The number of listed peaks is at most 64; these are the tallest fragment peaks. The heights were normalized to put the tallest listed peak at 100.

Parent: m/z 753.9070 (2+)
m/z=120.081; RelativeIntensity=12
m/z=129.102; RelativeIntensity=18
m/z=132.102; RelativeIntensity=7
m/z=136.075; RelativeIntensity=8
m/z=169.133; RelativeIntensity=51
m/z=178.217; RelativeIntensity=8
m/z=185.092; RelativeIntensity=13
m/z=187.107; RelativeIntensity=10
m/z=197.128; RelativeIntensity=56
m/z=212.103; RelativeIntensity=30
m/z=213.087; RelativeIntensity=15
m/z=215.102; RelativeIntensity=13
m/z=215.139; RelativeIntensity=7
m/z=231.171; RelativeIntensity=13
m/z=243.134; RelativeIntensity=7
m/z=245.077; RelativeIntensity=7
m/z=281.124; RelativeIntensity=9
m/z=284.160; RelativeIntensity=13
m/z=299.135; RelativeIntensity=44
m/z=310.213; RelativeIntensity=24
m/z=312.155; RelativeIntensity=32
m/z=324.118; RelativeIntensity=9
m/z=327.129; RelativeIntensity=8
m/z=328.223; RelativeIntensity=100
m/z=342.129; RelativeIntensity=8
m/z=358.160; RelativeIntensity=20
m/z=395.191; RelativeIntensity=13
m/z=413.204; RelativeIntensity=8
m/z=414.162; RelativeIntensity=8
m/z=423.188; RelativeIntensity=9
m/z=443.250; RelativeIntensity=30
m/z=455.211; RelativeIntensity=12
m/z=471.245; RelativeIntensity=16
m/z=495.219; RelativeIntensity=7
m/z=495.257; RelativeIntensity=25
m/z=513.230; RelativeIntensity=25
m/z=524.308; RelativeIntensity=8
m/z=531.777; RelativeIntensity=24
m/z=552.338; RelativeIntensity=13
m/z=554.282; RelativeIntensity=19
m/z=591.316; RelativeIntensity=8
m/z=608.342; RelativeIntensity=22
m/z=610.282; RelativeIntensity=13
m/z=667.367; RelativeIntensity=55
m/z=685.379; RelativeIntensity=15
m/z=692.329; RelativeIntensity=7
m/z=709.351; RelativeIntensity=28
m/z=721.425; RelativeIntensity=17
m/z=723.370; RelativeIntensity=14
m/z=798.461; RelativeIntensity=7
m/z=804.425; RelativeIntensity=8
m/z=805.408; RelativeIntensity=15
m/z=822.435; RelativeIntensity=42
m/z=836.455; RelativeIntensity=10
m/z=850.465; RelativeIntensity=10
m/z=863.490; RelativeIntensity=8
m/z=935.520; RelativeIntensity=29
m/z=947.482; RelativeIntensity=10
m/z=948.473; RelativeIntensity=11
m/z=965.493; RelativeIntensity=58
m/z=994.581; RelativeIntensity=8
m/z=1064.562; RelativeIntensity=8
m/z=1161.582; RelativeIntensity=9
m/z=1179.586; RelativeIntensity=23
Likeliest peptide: VDPNSPVLLEDPVL - high
Molecular formula: C68H111N15O23
Monoisotopic mass: 1505.7977 Da
Mass error: +1.1 ppm
Share of listed intensity explained: 79%
Bond coverage: 11 of 13
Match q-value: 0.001
Matched peaks:
m/z=120.081; RelativeIntensity=12; annotation=none
m/z=129.102; RelativeIntensity=18; annotation=none
m/z=132.102; RelativeIntensity=7; annotation=y1
m/z=136.075; RelativeIntensity=8; annotation=none
m/z=169.133; RelativeIntensity=51; annotation=internal-PV-CO
m/z=178.217; RelativeIntensity=8; annotation=none
m/z=185.092; RelativeIntensity=13; annotation=internal-SP
m/z=187.107; RelativeIntensity=10; annotation=a2
m/z=197.128; RelativeIntensity=56; annotation=internal-PV
m/z=212.103; RelativeIntensity=30; annotation=internal-PN
m/z=213.087; RelativeIntensity=15; annotation=internal-DP
m/z=215.102; RelativeIntensity=13; annotation=b2
m/z=215.139; RelativeIntensity=7; annotation=internal-LE-CO
m/z=231.171; RelativeIntensity=13; annotation=y2
m/z=243.134; RelativeIntensity=7; annotation=internal-LE
m/z=245.077; RelativeIntensity=7; annotation=internal-ED
m/z=281.124; RelativeIntensity=9; annotation=internal-PNS-H2O
m/z=284.160; RelativeIntensity=13; annotation=a3
m/z=299.135; RelativeIntensity=44; annotation=internal-PNS
m/z=310.213; RelativeIntensity=24; annotation=y3-H2O
m/z=312.155; RelativeIntensity=32; annotation=b3
m/z=324.118; RelativeIntensity=9; annotation=internal-EDP-H2O
m/z=327.129; RelativeIntensity=8; annotation=internal-DPN
m/z=328.223; RelativeIntensity=100; annotation=y3
m/z=342.129; RelativeIntensity=8; annotation=internal-EDP
m/z=358.160; RelativeIntensity=20; annotation=internal-LED
m/z=395.191; RelativeIntensity=13; annotation=none
m/z=413.204; RelativeIntensity=8; annotation=none
m/z=414.162; RelativeIntensity=8; annotation=internal-DPNS
m/z=423.188; RelativeIntensity=9; annotation=none
m/z=443.250; RelativeIntensity=30; annotation=y4
m/z=455.211; RelativeIntensity=12; annotation=internal-LEDP
m/z=471.245; RelativeIntensity=16; annotation=internal-LLED
m/z=495.219; RelativeIntensity=7; annotation=b5-H2O
m/z=495.257; RelativeIntensity=25; annotation=internal-PNSPV
m/z=513.230; RelativeIntensity=25; annotation=b5
m/z=524.308; RelativeIntensity=8; annotation=none
m/z=531.777; RelativeIntensity=24; annotation=none
m/z=552.338; RelativeIntensity=13; annotation=internal-PVLLE
m/z=554.282; RelativeIntensity=19; annotation=y5-H2O
m/z=591.316; RelativeIntensity=8; annotation=none
m/z=608.342; RelativeIntensity=22; annotation=internal-PNSPVL
m/z=610.282; RelativeIntensity=13; annotation=b6
m/z=667.367; RelativeIntensity=55; annotation=y6-H2O
m/z=685.379; RelativeIntensity=15; annotation=y6
m/z=692.329; RelativeIntensity=7; annotation=b7-NH3
m/z=709.351; RelativeIntensity=28; annotation=b7
m/z=721.425; RelativeIntensity=17; annotation=none
m/z=723.370; RelativeIntensity=14; annotation=none
m/z=798.461; RelativeIntensity=7; annotation=y7
m/z=804.425; RelativeIntensity=8; annotation=b8-H2O
m/z=805.408; RelativeIntensity=15; annotation=b8-NH3
m/z=822.435; RelativeIntensity=42; annotation=b8
m/z=836.455; RelativeIntensity=10; annotation=none
m/z=850.465; RelativeIntensity=10; annotation=none
m/z=863.490; RelativeIntensity=8; annotation=none
m/z=935.520; RelativeIntensity=29; annotation=b9
m/z=947.482; RelativeIntensity=10; annotation=none
m/z=948.473; RelativeIntensity=11; annotation=none
m/z=965.493; RelativeIntensity=58; annotation=none
m/z=994.581; RelativeIntensity=8; annotation=y9
m/z=1064.562; RelativeIntensity=8; annotation=b10
m/z=1161.582; RelativeIntensity=9; annotation=b11-H2O
m/z=1179.586; RelativeIntensity=23; annotation=b11

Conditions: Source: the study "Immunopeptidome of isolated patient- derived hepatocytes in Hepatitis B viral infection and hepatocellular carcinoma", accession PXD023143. The specimen is from Homo sapiens. The sample: extract: HLA-I bound peptides (immunoprecipitation). No protease digestion was performed before the peptides were measured. Setup: Orbitrap Fusion Lumos, HCD.